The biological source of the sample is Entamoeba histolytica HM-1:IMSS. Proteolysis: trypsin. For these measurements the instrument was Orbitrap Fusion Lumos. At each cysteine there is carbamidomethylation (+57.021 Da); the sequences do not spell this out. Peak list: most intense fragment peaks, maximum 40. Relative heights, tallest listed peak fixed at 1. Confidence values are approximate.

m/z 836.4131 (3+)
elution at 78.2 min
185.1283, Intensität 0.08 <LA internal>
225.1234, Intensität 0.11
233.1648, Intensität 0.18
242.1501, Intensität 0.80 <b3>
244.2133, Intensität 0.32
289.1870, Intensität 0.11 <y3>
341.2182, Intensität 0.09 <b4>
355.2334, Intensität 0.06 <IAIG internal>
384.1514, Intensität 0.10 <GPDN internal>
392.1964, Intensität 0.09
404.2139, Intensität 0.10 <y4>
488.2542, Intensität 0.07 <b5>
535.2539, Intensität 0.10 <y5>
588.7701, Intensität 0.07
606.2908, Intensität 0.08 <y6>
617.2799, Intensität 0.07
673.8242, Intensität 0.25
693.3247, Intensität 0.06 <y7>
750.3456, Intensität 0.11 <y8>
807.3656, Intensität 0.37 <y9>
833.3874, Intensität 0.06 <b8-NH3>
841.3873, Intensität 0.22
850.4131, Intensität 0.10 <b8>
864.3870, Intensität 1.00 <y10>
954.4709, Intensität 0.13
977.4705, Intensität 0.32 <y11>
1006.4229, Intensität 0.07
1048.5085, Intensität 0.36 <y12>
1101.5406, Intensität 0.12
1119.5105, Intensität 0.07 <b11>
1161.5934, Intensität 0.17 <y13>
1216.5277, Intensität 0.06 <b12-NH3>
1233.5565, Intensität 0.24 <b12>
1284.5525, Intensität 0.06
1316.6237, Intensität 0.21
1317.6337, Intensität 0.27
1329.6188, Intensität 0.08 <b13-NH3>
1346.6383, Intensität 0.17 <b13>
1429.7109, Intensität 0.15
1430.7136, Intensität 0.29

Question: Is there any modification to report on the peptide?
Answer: Yes, record oxidation on M5.

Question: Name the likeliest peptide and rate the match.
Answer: GLAVM(+15.99)NTFGPDNIIAIGGGSAMDAAK
Conf.: 99%

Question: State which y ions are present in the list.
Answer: y3, y4, y5, y6, y7, y8, y9, y10, y11, y12 and y13.

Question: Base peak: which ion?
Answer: m/z 864.3870: y10, the last 10 residues (GGGSAMDAAK), charge 1+.